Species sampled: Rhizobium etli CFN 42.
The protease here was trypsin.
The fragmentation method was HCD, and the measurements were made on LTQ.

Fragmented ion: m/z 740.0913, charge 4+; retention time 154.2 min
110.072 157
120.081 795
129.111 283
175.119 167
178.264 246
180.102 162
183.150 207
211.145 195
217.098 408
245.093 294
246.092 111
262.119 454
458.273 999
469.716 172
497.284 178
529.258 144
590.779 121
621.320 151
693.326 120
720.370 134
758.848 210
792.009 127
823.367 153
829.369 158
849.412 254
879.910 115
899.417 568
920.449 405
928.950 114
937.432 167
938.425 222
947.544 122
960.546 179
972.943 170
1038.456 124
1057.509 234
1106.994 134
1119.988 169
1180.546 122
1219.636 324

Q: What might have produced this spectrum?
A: FNPLIC[+57.0215]HMADLEMAEQHAEFDPVSR
Chance of being right: 99%

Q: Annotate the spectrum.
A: y4 = 458.273, F immonium = 120.081, b2 = 262.119, y8 = 920.449, b2-NH3 = 245.093, y7 = 849.412, y9 = 1057.509, y13^2 = 758.848, int. PL-CO = 183.150, int. PL = 211.145, y17^2 = 972.943, y1 = 175.119, y16^2 = 937.432, y21^3 = 829.369, H immonium = 110.072, y14^2 = 823.367, int. PLIC[+57.0215]H = 621.320, y9^2 = 529.258, y6 = 720.370, y19^2 = 1106.994, y18^2 = 1038.456, y12^2 = 693.326, y15^2 = 879.910

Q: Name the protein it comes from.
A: Threonylcarbamoyl-AMP synthase (RHE_CH00899, Q2KBS6), residues 70 to 94.

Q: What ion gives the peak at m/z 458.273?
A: The identity of the m/z 458.273 peak is y4: the last 4 residues (PVSR), charge 1+.

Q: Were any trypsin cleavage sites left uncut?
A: No missed cleavages.

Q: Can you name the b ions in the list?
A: b2.